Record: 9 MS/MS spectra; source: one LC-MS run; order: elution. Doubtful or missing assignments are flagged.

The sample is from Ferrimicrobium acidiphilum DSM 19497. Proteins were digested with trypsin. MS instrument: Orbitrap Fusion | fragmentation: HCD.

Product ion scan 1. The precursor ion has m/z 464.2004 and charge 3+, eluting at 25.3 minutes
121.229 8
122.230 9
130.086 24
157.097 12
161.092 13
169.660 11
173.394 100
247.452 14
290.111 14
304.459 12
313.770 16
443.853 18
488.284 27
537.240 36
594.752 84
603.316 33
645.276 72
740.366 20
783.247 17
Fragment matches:
488.284	y(4)
603.316	y(5) +D
740.366	y(6) +H
537.240	y(8)(2+) +DW[Dioxidation]
594.752	y(9)(2+) +D
645.276	y(10)(2+) +T
Sequence: TTDDW[Dioxidation]HDAIER
P(correct): 85%
Other possibilities: something unlisted (15%)
Monoisotopic mass: 1389.5797 Da; Precursor mass error: -0.2 ppm; Share of listed intensity explained: 50%

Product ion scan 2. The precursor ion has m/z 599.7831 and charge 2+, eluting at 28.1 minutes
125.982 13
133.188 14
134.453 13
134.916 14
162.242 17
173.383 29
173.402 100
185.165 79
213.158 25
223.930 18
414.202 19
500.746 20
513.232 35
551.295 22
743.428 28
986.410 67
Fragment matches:
513.232	y(4)
986.410	y(9)
213.158	b(2) +LV
185.165	a(2)
Sequence: LVDSDGVHELD
P(correct): 60%
Other possibilities: something unlisted (40%)

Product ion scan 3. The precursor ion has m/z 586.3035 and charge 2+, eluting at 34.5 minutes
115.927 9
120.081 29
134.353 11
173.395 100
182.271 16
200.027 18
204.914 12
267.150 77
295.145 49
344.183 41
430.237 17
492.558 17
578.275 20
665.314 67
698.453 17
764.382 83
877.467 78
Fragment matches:
578.275	y(6)
665.314	y(7) +S
764.382	y(8) +V
877.467	y(9) +I
295.145	b(2) +FF
267.150	a(2)
120.081	F immonium
Sequence: FFIVSGTSGEK
P(correct): 90%
Other possibilities: -
Monoisotopic mass: 1170.5921 Da; Precursor mass error: +0.3 ppm; Share of listed intensity explained: 61%

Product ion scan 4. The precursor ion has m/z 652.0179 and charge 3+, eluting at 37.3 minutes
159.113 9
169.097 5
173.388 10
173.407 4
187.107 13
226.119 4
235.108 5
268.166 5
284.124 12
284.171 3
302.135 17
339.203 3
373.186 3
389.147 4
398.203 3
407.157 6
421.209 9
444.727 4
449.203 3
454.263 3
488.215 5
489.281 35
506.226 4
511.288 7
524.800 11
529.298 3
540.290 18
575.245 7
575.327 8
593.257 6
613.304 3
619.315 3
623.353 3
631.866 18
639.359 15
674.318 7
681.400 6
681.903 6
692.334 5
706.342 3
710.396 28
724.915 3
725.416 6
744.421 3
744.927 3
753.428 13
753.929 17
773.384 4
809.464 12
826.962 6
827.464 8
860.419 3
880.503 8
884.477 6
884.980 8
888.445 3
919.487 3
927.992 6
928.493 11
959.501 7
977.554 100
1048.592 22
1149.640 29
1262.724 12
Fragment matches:
284.171	y(2) +HK
540.290	y(5) +GQA
639.359	y(6) +V
710.396	y(7) +A
809.464	y(8) +V
880.503	y(9) +A
977.554	y(10) +P
489.281	y(10)(2+)
1048.592	y(11) +A
524.800	y(11)(2+)
1149.640	y(12) +T
575.327	y(12)(2+)
1262.724	y(13) +L
631.866	y(13)(2+)
681.400	y(14)(2+) +V
724.915	y(15)(2+) +S
753.428	y(16)(2+) +G
826.962	y(17)(2+) +F
884.477	y(18)(2+) +D
927.992	y(19)(2+) +S
187.107	b(2) +VS
302.135	b(3) +D
449.203	b(4) +F
506.226	b(5) +G
593.257	b(6) +S
623.353	y(13)-NH3(2+)
744.421	y(16)-H2O(2+)
169.097	b(2)-H2O
284.124	b(3)-H2O
488.215	b(5)-H2O
575.245	b(6)-H2O
674.318	b(7)-H2O
888.445	b(9)-H2O
159.113	a(2)
421.209	a(4)
268.166	internal PAV
339.203	internal APAV
407.157	internal SDFG
681.903	y(14)(2+) M+1
725.416	y(15)(2+) M+1
744.927	y(16)-H2O(2+) M+1
753.929	y(16)(2+) M+1
827.464	y(17)(2+) M+1
884.980	y(18)(2+) M+1
928.493	y(19)(2+) M+1
Sequence: VSDFGSVLTAPAVAVGQAHK
P(correct): 99%
Other possibilities: -
Monoisotopic mass: 1953.0320 Da; Precursor mass error: -0.1 ppm; Share of listed intensity explained: 87%

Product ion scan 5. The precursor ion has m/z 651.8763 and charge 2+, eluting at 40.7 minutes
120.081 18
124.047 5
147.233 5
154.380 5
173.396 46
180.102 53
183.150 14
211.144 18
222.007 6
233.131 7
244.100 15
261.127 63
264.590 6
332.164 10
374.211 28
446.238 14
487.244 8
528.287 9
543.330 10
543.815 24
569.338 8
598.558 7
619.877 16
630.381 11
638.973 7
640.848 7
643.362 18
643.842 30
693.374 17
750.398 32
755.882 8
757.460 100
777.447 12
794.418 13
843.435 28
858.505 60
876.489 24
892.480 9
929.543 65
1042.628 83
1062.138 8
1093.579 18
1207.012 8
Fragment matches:
757.460	y(7)
858.505	y(8) +T
929.543	y(9) +A
1042.628	y(10) +I
261.127	b(2) +LM[Oxidation]
374.211	b(3) +I
528.287	b(5)-H2O
233.131	a(2)
619.877	precursor-CH4SO(2+)
643.362	precursor-NH3(2+)
332.164	internal M[Oxidation]IA
Sequence: LM[Oxidation]IATPASLLTR
P(correct): 90%
Other possibilities: -
Monoisotopic mass: 1301.7377 Da; Precursor mass error: +0.3 ppm; Share of listed intensity explained: 48%

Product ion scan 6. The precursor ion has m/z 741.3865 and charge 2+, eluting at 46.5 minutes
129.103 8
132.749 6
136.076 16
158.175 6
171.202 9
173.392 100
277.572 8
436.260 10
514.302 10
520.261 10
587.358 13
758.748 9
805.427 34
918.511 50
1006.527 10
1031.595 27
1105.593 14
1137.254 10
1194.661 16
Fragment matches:
587.358	y(5)
805.427	y(6) +W[Dioxidation]
918.511	y(7) +L
1031.595	y(8) +L
1194.661	y(9) +Y
136.076	Y immonium
Sequence: EGTYLLW[Dioxidation]GELLR
P(correct): 40%
Other possibilities: something unlisted (60%)

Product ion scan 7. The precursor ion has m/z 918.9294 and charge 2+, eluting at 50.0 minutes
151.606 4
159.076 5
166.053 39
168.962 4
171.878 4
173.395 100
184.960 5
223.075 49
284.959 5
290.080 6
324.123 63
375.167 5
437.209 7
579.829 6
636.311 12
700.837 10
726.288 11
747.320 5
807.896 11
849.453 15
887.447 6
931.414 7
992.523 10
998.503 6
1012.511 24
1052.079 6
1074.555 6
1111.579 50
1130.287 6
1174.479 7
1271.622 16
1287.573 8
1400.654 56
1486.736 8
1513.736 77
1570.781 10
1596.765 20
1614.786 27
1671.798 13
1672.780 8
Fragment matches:
166.053	y(1) +M[Oxidation]
223.075	y(2) +G
324.123	y(3) +T
437.209	y(4) +I
849.453	b(7)
1012.511	b(8) +Y
1111.579	b(9) +V
1271.622	b(10) +C[Carbamidomethyl]
636.311	b(10)(2+)
1400.654	b(11) +E
700.837	b(11)(2+)
1513.736	b(12) +I
1614.786	b(13) +T
807.896	b(13)(2+)
1671.798	b(14) +G
159.076	y(2)-CH4SO
1596.765	b(13)-H2O
290.080	internal C[Carbamidomethyl]E
Sequence: LLNELEHYVC[Carbamidomethyl]EITGM[Oxidation]
P(correct): 99%
Other possibilities: -
Monoisotopic mass: 1835.8434 Da; Precursor mass error: +0.5 ppm; Share of listed intensity explained: 68%

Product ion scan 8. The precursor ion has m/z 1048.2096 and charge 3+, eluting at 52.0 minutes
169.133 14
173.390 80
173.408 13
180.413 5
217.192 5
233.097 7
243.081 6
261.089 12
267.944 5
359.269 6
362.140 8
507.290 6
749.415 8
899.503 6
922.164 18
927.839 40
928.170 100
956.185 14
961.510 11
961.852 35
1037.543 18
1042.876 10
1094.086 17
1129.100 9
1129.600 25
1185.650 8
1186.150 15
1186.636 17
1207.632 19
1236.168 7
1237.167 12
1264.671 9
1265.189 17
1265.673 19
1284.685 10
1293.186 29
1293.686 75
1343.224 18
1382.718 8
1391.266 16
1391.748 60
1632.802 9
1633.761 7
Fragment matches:
359.269	y(3) +VLK
749.415	y(6) +QFD
1207.632	y(10)
1129.100	y(20)(2+)
1185.650	y(21)(2+) +I
1236.168	y(22)(2+) +T
1264.671	y(23)(2+) +G
1293.186	y(24)(2+) +G
1391.266	y(26)(2+) +PV
927.839	y(26)(3+)
261.089	b(2) +EM
362.140	b(3) +T
1284.685	y(24)-NH3(2+)
1382.718	y(26)-NH3(2+)
243.081	b(2)-H2O
233.097	a(2)
928.170	y(26)(3+) M+1
1186.150	y(21)(2+) M+1
1293.686	y(24)(2+) M+1
Sequence: EMTPVGGTIALTNIIGTHEPFVDQFDVLK
P(correct): 90%
Other possibilities: -
Monoisotopic mass: 3141.6056 Da; Precursor mass error: +0.4 ppm; Share of listed intensity explained: 47%

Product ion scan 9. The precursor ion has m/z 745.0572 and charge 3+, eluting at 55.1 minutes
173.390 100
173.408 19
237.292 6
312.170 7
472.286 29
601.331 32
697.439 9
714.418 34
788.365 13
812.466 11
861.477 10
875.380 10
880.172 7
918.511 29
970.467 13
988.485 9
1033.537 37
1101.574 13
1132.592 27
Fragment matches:
472.286	y(4)
601.331	y(5) +E
714.418	y(6) +I
861.477	y(7) +F
918.511	y(8) +G
1033.537	y(9) +N[Deamidated]
1132.592	y(10) +V
788.365	b(8)
875.380	b(9) +S
988.485	b(10) +L
1101.574	b(11) +I
970.467	b(10)-H2O
Sequence: GLSEAQAMSLIVN[Deamidated]GFIEPVTR
P(correct): 90%
Other possibilities: -
Monoisotopic mass: 2232.1460 Da; Precursor mass error: +1.7 ppm; Share of listed intensity explained: 62%